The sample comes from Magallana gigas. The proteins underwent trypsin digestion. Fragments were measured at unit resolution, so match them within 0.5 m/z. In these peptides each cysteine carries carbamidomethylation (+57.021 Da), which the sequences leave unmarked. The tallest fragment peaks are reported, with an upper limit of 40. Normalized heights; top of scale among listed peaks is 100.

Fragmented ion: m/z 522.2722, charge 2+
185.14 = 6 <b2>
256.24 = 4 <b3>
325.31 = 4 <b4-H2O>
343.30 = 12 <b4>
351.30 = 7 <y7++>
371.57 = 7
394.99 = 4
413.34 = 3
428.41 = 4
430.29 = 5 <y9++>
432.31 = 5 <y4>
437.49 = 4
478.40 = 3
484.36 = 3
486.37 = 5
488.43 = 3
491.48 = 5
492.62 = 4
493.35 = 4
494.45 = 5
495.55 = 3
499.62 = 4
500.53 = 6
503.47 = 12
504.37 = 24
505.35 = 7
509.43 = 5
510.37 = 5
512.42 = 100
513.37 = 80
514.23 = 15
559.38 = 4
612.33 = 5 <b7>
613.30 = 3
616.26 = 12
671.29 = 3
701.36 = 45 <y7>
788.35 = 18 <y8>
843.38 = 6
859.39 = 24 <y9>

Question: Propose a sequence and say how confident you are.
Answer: ALASPGDPTSK
How sure: 0.99